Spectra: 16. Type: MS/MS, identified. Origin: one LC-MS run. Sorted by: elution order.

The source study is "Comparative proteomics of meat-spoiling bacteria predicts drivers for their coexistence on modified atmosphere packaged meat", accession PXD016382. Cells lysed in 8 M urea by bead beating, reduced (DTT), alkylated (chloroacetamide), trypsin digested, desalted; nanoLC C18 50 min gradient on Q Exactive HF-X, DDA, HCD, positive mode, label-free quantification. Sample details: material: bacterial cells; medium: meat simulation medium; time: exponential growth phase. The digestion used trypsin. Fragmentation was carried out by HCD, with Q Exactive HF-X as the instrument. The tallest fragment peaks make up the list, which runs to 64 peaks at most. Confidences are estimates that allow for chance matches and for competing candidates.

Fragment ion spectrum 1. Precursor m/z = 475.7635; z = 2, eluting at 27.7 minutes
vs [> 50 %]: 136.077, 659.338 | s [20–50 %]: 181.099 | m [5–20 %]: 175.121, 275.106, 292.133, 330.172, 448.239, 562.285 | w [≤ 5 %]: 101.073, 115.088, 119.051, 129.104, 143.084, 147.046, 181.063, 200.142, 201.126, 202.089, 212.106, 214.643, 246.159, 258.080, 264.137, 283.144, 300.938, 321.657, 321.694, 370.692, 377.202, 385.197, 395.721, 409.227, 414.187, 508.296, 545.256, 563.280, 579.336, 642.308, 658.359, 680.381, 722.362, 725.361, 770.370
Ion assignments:
101.073: imm(Q)
115.088: a2+
136.077: imm(Y)
143.084: b2+
175.121: y1+
395.721: y7-H2O++
409.227: y3+
508.296: y4+
579.336: y5+
680.381: y6+
Best candidate: AAQTAVAYR
Confidence in the match: 0.99
Molecular formula: C41H67N13O13 | Monoisotopic mass: 949.4981 Da | Intensity explained: 26% | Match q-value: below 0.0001 | Order not fixed by the main ion series: A7-Y8
Likely co-fragmented peptide: YQPNAMAR (2+), giving y2+ 246.159, b2+ 292.133, y3+ 377.202, y4+ 448.239, y5+ 562.285, y6+ 659.338

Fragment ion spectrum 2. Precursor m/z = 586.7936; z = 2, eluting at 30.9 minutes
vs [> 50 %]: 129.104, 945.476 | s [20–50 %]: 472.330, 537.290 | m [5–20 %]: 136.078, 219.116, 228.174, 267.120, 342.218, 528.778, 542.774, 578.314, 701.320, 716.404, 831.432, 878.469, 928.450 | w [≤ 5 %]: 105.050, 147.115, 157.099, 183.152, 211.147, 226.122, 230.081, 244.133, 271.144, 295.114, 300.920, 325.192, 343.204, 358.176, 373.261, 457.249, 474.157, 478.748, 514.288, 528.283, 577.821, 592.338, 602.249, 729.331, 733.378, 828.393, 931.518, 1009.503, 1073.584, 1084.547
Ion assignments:
129.104: y1-H2O+
136.078: imm(Y)
147.115: y1+
267.120: a2+
295.114: b2+
592.338: y6+
878.469: y9+
1009.503: y10+
Best candidate: YMGTQSTSGLK
Confidence in the match: 0.90
Molecular formula: C49H81N13O18S | Monoisotopic mass: 1171.5543 Da | Intensity explained: 32% | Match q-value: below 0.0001 | Order not fixed by the main ion series: G3-Q5, S6-L10

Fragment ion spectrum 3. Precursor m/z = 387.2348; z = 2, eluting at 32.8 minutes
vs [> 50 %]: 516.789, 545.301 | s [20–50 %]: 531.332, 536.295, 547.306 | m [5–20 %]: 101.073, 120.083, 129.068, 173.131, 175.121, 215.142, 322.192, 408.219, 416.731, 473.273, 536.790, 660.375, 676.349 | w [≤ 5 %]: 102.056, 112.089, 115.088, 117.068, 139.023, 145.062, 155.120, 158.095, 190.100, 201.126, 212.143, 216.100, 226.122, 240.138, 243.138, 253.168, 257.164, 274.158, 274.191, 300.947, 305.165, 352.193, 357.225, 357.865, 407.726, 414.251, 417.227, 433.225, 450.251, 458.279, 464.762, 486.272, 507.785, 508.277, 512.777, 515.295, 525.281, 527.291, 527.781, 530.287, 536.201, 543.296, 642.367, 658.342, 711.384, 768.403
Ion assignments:
102.056: imm(E)
112.089: imm(R-NH3)
158.095: y1-NH3+
175.121: y1+
215.142: a2+
243.138: b2+
257.164: y2-NH3+
274.191: y2+
531.332: y5+
642.367: y6-H2O+
660.375: y6+
Best candidate: LEGSLVR
Confidence in the match: 0.90
Molecular formula: C33H60N10O11 | Monoisotopic mass: 772.4443 Da | Intensity explained: 16% | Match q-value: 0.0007 | Order not fixed by the main ion series: G3-L5
Likely co-fragmented peptide: AGSIREPQFR (3+), giving b2+ 129.068, b3+ 216.100, y2+ 322.192, y3+ 450.251, y4+ 547.306, y5+ 676.349, b7+ 711.384

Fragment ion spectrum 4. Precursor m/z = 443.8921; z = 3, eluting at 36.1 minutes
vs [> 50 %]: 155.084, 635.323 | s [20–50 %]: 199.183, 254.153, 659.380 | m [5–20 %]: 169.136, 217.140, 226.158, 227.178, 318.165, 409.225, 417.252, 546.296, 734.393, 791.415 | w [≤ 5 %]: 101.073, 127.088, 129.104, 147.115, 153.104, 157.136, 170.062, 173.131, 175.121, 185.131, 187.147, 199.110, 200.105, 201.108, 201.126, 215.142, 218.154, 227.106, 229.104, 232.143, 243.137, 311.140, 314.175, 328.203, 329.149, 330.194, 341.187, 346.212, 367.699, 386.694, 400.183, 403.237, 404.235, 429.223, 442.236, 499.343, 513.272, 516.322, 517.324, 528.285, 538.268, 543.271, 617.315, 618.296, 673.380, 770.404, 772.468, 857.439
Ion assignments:
101.073: imm(Q)
129.104: y1-H2O+
147.115: y1+
217.140: a2+
404.235: y3-H2O+
429.223: y7++
543.271: y9++
770.404: y6+
857.439: y7+
Best candidate: IMPMSPNHFQK
Confidence in the match: 0.90
Molecular formula: C59H92N16O15S2 | Monoisotopic mass: 1328.6369 Da | Intensity explained: 4% | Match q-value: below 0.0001 | Order not fixed by the main ion series: I1-M2, P3-M4, P6-Q10

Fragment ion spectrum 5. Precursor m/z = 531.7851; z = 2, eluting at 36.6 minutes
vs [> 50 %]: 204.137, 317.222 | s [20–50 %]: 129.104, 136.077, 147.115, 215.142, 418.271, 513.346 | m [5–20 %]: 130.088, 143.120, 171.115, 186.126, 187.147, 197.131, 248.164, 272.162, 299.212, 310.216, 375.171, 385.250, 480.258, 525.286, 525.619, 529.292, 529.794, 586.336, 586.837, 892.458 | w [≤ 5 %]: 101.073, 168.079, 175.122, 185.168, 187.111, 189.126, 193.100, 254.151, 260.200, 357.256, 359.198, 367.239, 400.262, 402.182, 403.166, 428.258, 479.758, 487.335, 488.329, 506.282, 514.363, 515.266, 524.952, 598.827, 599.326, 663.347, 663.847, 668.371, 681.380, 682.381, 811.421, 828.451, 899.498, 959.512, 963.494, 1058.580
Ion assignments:
101.073: imm(Q)
129.104: y1-H2O+
130.088: y1-NH3+
143.120: a2+
147.115: y1+
171.115: b2+
260.200: y2+
892.458: y7+
899.498: y8-CH4SO+
963.494: y8+
Best candidate: VADM(+15.99)QLELK
Confidence in the match: 0.90
Molecular formula: C45H79N11O16S | Monoisotopic mass: 1061.5427 Da | Intensity explained: 14% | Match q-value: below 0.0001 | Order not fixed by the main ion series: D3-E7

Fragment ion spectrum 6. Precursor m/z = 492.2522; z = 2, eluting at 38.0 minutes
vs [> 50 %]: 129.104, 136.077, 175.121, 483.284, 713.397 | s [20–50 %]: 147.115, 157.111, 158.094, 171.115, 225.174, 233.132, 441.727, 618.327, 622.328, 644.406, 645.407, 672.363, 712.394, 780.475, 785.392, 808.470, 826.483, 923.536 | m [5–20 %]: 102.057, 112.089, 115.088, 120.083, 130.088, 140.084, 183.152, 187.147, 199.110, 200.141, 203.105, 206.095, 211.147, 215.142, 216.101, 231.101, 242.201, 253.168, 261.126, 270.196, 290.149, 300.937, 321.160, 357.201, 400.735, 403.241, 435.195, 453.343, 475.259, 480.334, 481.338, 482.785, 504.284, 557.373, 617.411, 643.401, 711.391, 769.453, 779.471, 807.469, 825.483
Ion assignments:
120.083: imm(F)
129.104: y1-H2O+
130.088: y1-NH3+
136.077: imm(Y)
147.115: y1+
171.115: a2+
199.110: b2+
441.727: y7++
475.259: y4+
622.328: y5+
785.392: y6+
Best candidate: TPYFDNVK
Confidence in the match: 0.99
Molecular formula: C46H66N10O14 | Monoisotopic mass: 982.4760 Da | Intensity explained: 26% | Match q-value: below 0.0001 | Order not fixed by the main ion series: D5-V7

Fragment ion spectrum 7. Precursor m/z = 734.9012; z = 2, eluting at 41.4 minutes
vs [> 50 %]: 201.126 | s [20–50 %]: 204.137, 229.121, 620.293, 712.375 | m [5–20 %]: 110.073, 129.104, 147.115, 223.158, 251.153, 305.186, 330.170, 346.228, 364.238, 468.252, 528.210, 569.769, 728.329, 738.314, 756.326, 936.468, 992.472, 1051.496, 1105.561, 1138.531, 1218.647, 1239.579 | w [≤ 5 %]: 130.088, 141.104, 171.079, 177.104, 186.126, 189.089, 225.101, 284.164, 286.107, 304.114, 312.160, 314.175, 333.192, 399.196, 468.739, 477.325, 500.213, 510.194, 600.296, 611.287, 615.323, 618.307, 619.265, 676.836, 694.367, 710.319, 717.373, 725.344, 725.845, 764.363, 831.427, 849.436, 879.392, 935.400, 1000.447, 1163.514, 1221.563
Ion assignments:
110.073: imm(H)
223.158: a2+
251.153: b2+
333.192: y3+
346.228: b3-H2O+
364.238: b3+
477.325: b4+
764.363: y8+
879.392: y9+
992.472: y10+
1105.561: y11+
1218.647: y12+
Best candidate: HLIIIDGASTDGTR
Confidence in the match: 0.90
Molecular formula: C62H105N19O22 | Monoisotopic mass: 1467.7682 Da | Intensity explained: 16% | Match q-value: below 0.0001 | Order not fixed by the main ion series: H1-L2, G7-D11, G12-R14

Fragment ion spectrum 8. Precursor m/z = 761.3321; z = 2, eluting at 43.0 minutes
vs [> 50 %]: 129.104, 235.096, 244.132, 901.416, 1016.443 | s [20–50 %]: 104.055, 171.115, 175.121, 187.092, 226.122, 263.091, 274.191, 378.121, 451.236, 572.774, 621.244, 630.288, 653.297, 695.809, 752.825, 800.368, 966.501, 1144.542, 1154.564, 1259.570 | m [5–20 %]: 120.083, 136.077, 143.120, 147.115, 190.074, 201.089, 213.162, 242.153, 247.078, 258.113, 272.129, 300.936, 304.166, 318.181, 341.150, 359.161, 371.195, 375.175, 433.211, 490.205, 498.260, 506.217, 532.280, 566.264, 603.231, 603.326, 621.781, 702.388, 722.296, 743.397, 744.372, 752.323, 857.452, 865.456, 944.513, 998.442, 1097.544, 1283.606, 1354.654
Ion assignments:
104.055: imm(M)
120.083: imm(F)
175.121: y1+
235.096: a2+
244.132: internal-DK
247.078: internal-MD
263.091: b2+
304.166: y2+
359.161: internal-DKD
375.175: internal-MDK
378.121: b3+
451.236: y3+
490.205: internal-MDKD
506.217: b4+
566.264: y4+
572.774: y9++
603.231: b5-H2O+
621.244: b5+
621.781: y10-NH3++
630.288: y10++
653.297: y5+
695.809: y11++
722.296: b6+
752.323: parent-H2O++
752.825: parent-NH3++
800.368: y6+
901.416: y7+
998.442: y8-H2O+
1016.443: y8+
1144.542: y9+
1259.570: y10+
Best candidate: MMDKDTFSDFER
Confidence in the match: 0.99
Molecular formula: C64H96N16O23S2 | Monoisotopic mass: 1520.6276 Da | Intensity explained: 60% | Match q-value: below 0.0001 | Order not fixed by the main ion series: none

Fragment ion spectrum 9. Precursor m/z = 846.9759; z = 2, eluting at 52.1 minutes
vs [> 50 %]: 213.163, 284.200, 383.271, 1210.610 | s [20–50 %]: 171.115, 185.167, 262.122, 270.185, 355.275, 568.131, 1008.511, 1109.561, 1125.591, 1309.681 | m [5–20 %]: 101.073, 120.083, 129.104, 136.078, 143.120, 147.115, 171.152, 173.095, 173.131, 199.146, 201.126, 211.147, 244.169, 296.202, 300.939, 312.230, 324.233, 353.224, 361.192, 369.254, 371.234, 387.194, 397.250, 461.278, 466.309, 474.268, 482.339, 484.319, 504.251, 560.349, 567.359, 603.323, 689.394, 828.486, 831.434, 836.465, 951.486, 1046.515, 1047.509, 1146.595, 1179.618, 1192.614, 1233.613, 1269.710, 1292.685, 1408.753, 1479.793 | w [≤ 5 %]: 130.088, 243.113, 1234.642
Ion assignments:
120.083: imm(F)
129.104: y1-H2O+
130.088: y1-NH3+
143.120: internal-VA-CO
147.115: y1+
171.115: internal-VA
171.152: internal-VV-CO
173.131: internal-VT-CO
185.167: a2+
199.146: internal-VV
201.126: internal-VT
213.163: b2+
270.185: internal-VAV
284.200: b3+
355.275: a4+
369.254: internal-VAVV
371.234: internal-AVVT
383.271: b4+
461.278: y4+
482.339: b5+
560.349: y5+
689.394: y6+
836.465: y7+
951.486: y8+
1008.511: y9+
1109.561: y10+
1210.610: y11+
1309.681: y12+
1408.753: y13+
1479.793: y14+
Best candidate: LVAVVTTGDFEVNTVK selected as M+1
Confidence in the match: 0.90
Molecular formula: C76H126N18O25 | Monoisotopic mass: 1690.9142 Da | Intensity explained: 69% | Order not fixed by the main ion series: L1-V2, N13-V15

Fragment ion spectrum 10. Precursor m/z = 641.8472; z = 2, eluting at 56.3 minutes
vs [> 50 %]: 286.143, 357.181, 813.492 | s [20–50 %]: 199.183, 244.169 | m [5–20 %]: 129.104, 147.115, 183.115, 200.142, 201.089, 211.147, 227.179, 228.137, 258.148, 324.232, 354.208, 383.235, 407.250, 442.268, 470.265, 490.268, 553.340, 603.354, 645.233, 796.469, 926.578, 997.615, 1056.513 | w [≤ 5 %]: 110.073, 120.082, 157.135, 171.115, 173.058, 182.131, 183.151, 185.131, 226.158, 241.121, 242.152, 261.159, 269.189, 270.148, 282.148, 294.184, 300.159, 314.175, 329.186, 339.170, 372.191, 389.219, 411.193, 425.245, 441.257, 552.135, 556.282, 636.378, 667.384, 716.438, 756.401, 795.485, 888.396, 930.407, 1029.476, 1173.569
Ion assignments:
120.082: imm(F)
129.104: y1-H2O+
147.115: y1+
199.183: a2+
227.179: b2+
294.184: y2+
441.257: y3+
556.282: y4+
756.401: y6+
1056.513: y9+
Best candidate: LLGNESIDFFK
Confidence in the match: 0.90
Molecular formula: C60H91N13O18 | Monoisotopic mass: 1281.6605 Da | Intensity explained: 12% | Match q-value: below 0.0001 | Order not fixed by the main ion series: G3-E5, S6-I7
Likely co-fragmented peptide: DGLAIPLITQNK (2+), giving b2+ 173.058, y2+ 261.159, b3+ 286.143, b4+ 357.181, y3+ 389.219, b5+ 470.265, y4+ 490.268, y5+ 603.354, y6+ 716.438, y7+ 813.492, y8+ 926.578, y9+ 997.615

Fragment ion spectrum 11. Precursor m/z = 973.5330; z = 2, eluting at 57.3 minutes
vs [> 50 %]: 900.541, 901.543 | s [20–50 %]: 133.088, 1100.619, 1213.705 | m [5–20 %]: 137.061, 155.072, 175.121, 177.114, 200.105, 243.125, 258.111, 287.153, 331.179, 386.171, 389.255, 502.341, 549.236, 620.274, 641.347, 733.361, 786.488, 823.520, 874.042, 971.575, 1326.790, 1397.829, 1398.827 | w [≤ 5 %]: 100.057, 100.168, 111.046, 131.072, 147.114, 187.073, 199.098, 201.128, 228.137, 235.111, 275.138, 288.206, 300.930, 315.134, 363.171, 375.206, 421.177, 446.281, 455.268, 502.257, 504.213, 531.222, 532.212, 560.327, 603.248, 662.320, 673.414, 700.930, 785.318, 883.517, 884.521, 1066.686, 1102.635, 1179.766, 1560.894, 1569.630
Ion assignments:
175.121: y1+
187.073: b2+
200.105: internal-AQ
228.137: internal-NI
235.111: internal-YA
258.111: b3+
288.206: y2+
315.134: internal-DAQ
363.171: internal-AQY
386.171: b4+
389.255: y3+
502.341: y4+
531.222: b5-H2O+
532.212: b5-NH3+
549.236: b5+
603.248: b6-NH3+
620.274: b6+
733.361: b7+
786.488: y7+
883.517: y8-NH3+
884.521: y8-NH3+ iso1
900.541: y8+
901.543: y8+ iso1
971.575: y9+
1100.619: y10+
1213.705: y11+
1326.790: y12+
1397.829: y13+
1398.827: y13+ iso1
1560.894: y14+
Best candidate: ADAQYAIIEANGNILTLR
Confidence in the match: 0.99
Molecular formula: C85H140N24O28 | Monoisotopic mass: 1945.0269 Da | Intensity explained: 69% | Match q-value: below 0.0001 | Order not fixed by the main ion series: A1-D2, G12-I14

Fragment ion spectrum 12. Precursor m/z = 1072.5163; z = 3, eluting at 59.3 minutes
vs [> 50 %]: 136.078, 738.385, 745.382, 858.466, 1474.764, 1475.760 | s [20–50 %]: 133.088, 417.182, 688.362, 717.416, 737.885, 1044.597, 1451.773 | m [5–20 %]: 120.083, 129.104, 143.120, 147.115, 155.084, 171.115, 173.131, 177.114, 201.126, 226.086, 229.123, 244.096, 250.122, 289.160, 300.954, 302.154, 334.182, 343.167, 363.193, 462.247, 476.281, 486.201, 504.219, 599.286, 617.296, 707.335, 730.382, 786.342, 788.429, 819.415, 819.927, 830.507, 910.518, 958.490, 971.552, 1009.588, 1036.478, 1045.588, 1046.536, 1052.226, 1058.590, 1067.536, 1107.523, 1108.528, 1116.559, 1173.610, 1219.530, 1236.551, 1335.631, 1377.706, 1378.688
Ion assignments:
120.083: imm(F)
129.104: y1-H2O+
136.078: imm(Y)
143.120: a2+
147.115: y1+
155.084: internal-PG
171.115: b2+
173.131: internal-SI-CO
201.126: internal-SI
226.086: internal-EN-H2O
229.123: internal-EV
244.096: internal-EN
302.154: internal-PGF
334.182: b3+
343.167: internal-VEN
363.193: y3+
417.182: internal-PGFD
476.281: y4+
504.219: internal-ENYP
688.362: y6+
707.335: b7+
737.885: y14++
738.385: y14++ iso1
745.382: y7+
819.415: y15++
858.466: y8+
971.552: y9+
1036.478: b10+
1058.590: y10+
1173.610: y11+
1219.530: b12-NH3+
1236.551: b12+
1335.631: b13+
1377.706: y13+
1474.764: y14+
1475.760: y14+ iso1
Best candidate: GIYGGQMNNTAEVENYPGFDSILGPDLSEK
Confidence in the match: 0.90
Molecular formula: C140H211N35O50S | Monoisotopic mass: 3214.4765 Da | Intensity explained: 68% | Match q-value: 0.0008 | Order not fixed by the main ion series: G1-I2, G4-M7, N8-T10, A11-E12, E14-N15, G18-F19, P25-D26, S28-E29

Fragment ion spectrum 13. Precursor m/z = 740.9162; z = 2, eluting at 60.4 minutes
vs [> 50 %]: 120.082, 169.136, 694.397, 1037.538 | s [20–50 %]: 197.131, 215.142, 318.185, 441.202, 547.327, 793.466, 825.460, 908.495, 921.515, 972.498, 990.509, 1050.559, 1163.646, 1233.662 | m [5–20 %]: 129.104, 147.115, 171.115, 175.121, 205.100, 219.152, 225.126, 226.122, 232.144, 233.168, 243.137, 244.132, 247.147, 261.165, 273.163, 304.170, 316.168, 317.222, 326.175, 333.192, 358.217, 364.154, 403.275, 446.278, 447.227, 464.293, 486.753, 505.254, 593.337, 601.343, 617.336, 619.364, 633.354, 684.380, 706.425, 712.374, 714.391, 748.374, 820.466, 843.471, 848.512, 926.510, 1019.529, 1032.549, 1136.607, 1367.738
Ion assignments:
120.082: imm(F)
129.104: y1-H2O+
147.115: y1+
171.115: b2+
317.222: y3+
318.185: b3+
446.278: y4-H2O+
447.227: internal-GFLE
464.293: y4+
593.337: y5+
706.425: y6+
820.466: y7+
921.515: y8+
1032.549: y9-H2O+
1050.559: y9+
1163.646: y10+
1367.738: y12+
Best candidate: IGFLETNIEFGLK
Confidence in the match: 0.99
Molecular formula: C70H109N15O20 | Monoisotopic mass: 1479.7973 Da | Intensity explained: 32% | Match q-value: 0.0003 | Order not fixed by the main ion series: G11-L12

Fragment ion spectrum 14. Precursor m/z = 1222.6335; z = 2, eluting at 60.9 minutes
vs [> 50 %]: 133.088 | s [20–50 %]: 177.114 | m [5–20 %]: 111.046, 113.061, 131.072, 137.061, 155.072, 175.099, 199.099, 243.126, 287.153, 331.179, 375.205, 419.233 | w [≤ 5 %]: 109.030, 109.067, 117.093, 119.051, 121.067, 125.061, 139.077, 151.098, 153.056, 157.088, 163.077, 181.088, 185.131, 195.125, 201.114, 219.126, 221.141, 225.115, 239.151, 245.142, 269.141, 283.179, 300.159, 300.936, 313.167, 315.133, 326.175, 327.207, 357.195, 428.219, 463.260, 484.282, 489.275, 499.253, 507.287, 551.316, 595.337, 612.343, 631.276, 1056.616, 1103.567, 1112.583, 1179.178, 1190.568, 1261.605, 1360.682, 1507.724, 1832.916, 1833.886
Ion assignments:
185.131: b2+
484.282: b5+
489.275: y4+
612.343: b6+
1190.568: y10+
1261.605: y11+
1360.682: y12+
1832.916: y16+
Best candidate: ALLGEQPLDFVASDEQEINDLK
Confidence in the match: 0.90
Molecular formula: C107H170N26O39 | Monoisotopic mass: 2443.2118 Da | Intensity explained: 5% | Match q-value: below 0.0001 | Order not fixed by the main ion series: A1-L2, L3-E5, P7-F10, S13-I18, N19-K22

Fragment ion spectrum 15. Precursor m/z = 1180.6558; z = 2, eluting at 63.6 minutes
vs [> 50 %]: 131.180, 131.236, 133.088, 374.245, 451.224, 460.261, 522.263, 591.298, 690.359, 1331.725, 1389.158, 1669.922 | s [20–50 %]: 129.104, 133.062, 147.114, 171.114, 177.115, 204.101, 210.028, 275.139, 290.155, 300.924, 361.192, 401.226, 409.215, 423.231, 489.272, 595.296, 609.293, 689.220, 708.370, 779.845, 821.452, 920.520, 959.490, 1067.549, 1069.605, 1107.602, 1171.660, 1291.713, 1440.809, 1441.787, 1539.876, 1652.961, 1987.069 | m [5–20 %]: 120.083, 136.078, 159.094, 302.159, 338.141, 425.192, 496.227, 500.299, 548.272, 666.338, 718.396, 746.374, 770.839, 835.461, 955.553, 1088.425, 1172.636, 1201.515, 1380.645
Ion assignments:
129.104: y1-H2O+
147.114: y1+
338.141: b3+
374.245: y3+
423.231: a4+
451.224: b4+
489.272: y4+
522.263: b5+
609.293: b6+
690.359: b7-H2O+
708.370: b7+
821.452: b8+
920.520: b9+
955.553: y18++
1069.605: y9+
1107.602: b21++
1171.660: parent-H2O++
1291.713: b13+
1440.809: y13+
1539.876: y14+
1652.961: y15+
1987.069: b19+
Best candidate: (-17.03)-QPEIASVLVGASRPEQLIDNIK
Confidence in the match: 0.99
Molecular formula: C104H174N28O34 | Monoisotopic mass: 2359.2747 Da | Intensity explained: 38% | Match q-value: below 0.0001 | Order not fixed by the main ion series: Q1-E3, G10-R13, P14-I18, N20-I21

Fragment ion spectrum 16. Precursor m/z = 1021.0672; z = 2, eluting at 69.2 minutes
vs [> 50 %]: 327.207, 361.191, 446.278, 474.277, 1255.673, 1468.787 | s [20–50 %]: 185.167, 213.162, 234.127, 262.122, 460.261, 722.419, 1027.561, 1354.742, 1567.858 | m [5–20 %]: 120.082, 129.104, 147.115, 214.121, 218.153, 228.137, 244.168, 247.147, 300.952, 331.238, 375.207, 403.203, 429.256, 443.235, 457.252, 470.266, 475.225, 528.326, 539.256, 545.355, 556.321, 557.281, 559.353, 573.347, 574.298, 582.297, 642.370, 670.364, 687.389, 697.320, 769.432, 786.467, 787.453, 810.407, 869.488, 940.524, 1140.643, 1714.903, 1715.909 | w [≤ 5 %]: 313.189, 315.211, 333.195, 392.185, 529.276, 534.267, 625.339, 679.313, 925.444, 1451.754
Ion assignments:
120.082: imm(F)
129.104: y1-H2O+
147.115: y1+
185.167: a2+
213.162: b2+
214.121: internal-VN
218.153: y2+
228.137: internal-IN
234.127: internal-NF-CO
247.147: internal-FV
262.122: internal-NF
313.189: internal-VNV
327.207: b3+
331.238: y3+
361.191: internal-NFV
375.207: internal-INF
392.185: internal-YLD
457.252: b4-NH3+
460.261: internal-FVNV
474.277: b4+
539.256: internal-FYLD
545.355: a5+
556.321: b5-NH3+
559.353: y5+
573.347: b5+
670.364: b6-NH3+
687.389: b6+
722.419: y6+
769.432: b7-NH3+
786.467: b7+
869.488: y7+
940.524: y8+
1027.561: y9+
1140.643: y10+
1255.673: y11+
1354.742: y12+
1451.754: y13-NH3+
1468.787: y13+
1567.858: y14+
Best candidate: VINFVNVDLSAFYLDIAK
Confidence in the match: 0.99
Molecular formula: C97H149N21O27 | Monoisotopic mass: 2040.0932 Da | Intensity explained: 81% | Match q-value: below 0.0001 | Order not fixed by the main ion series: V1-I2, L14-D15